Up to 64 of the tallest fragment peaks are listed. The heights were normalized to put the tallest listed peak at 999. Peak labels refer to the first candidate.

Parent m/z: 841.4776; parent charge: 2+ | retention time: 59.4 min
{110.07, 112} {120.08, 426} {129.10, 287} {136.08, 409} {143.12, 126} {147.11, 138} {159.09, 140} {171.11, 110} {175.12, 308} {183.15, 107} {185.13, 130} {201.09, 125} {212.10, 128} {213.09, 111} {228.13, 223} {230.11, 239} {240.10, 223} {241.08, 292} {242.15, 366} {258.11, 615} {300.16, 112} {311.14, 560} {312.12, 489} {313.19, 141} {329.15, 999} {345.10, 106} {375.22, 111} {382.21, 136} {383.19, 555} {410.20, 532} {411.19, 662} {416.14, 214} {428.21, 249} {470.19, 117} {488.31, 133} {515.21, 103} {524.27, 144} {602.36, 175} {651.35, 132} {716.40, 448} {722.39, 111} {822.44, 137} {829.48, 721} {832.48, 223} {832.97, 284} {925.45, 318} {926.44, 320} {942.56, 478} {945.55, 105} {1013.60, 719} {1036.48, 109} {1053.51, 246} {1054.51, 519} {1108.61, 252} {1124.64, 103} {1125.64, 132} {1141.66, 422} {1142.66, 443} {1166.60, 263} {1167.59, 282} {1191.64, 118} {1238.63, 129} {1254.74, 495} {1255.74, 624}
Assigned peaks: 129.10 y1-H2O; 143.12 AV-CO internal; 147.11 y1; 171.11 AV internal; 185.13 AI internal; 201.09 EA internal; 228.13 LN internal; 230.11 a2; 240.10 b2-H2O; 241.08 b2-NH3; 242.15 LQ internal; 258.11 b2; 300.16 EAV internal; 311.14 b3-H2O; 312.12 b3-NH3; 313.19 LQA internal; 329.15 b3; 375.22 y3; 410.20 b4-H2O; 411.19 b4-NH3; 428.21 b4; 488.31 y4; 524.27 b5-NH3; 602.36 y5; 651.35 b6-H2O; 716.40 y6; 722.39 b7-H2O; 829.48 y7; 832.48 parent-H2O++; 832.97 parent-NH3++; 942.56 y8; 1013.60 y9; 1124.64 y10-NH3; 1125.64 y10-NH3 isotope; 1141.66 y10; 1142.66 y10 isotope; 1254.74 y11; 1255.74 y11 isotope
Peptide matches: {"QEAVLQAILNNLEVK": 0.99}
Mods: none
Elemental formula: C74H128N20O24
Monoisotopic mass: 1680.9410 Da
Mass error: -0.2 ppm
Organism: Homo sapiens
Precursor neutral mass: 1680.941 Da
Residues the ladder does not order: Q1-E2, E13-V14

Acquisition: Material from Homo sapiens was analysed. Fragmentation technique: HCD.